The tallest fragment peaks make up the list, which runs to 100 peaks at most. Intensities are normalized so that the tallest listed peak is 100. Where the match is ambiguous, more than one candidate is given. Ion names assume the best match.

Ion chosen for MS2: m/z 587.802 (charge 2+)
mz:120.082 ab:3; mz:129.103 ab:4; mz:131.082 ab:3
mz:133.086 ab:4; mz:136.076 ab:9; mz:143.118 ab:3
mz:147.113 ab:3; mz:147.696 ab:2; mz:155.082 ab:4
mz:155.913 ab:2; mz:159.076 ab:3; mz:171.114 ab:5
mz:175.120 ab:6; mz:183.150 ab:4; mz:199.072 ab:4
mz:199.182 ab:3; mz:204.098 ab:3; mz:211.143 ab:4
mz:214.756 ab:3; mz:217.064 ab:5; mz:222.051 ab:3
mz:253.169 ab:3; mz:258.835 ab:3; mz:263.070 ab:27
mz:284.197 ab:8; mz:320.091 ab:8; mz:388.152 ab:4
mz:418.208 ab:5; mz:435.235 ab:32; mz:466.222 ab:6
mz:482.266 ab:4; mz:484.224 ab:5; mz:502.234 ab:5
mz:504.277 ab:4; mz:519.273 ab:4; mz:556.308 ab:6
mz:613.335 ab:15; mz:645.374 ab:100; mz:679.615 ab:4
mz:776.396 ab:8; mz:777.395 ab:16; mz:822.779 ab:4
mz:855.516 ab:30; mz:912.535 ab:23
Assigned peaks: 136.076: imm. Y | 155.082: int. GP | 175.120: y1 | 183.150: int. PL-CO | 199.072: b2-CH4SO | 211.143: int. PL | 263.070: b2 | 320.091: b3 | 418.208: y3-NH3 | 435.235: y3 | 645.374: y5 | 855.516: y7 | 912.535: y8
Peptide matches: {"M(ox)DGPLPLPYR": "confident"}
Chemical formula: C53H83N13O15S; Theoretical neutral mass: 1173.5852 Da; Protein match: Sestrin-3 (SESN3, P58005); Residues: 99-108; Organism: Homo sapiens; Neutral mass: 1173.589 Da

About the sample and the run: The sample comes from Homo sapiens. Proteolysis was carried out with trypsin. Fragmentation type: HCD.